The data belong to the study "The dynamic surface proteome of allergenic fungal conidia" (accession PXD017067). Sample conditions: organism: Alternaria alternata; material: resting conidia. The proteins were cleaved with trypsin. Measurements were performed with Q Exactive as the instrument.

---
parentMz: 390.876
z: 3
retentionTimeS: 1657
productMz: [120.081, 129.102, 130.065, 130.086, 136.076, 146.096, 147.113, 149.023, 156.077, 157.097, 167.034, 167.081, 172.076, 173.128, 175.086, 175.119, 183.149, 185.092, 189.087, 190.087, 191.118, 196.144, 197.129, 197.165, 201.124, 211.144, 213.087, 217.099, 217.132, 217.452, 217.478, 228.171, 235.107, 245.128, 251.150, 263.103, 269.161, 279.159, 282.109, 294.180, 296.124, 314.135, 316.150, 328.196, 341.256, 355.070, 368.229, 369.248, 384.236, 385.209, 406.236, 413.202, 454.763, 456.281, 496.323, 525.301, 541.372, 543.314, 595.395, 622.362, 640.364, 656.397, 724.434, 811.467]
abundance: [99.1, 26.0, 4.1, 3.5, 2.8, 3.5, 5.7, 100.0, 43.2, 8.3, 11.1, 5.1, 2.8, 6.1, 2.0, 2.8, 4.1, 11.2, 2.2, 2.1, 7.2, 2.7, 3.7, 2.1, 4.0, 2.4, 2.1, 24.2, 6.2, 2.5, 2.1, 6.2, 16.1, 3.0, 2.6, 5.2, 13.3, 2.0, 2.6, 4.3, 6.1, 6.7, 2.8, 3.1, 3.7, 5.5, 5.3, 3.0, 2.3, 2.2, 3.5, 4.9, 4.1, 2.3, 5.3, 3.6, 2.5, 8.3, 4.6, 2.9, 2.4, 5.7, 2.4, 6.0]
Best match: FDPSEVKVIH 99%
Mods: none
Share of listed intensity explained: 43%
Backbone bonds with an ion: 8 of 9
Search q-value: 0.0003
Neutral mass: 1169.606 Da
Peptide ends: one end was not made by the enzyme
Peak annotations:
120.081: imm. F
156.077: y1
235.107: a2
251.150: y2-18
263.103: b2
269.161: y2
296.124: internal PSE-18
314.135: internal PSE
316.150: internal SEV
341.256: internal KVI
368.229: y3
406.236: y7^2+
413.202: internal PSEV
454.763: y8^2+
456.281: internal EVKV
496.323: y4
595.395: y5
640.364: internal PSEVKV
724.434: y6
811.467: y7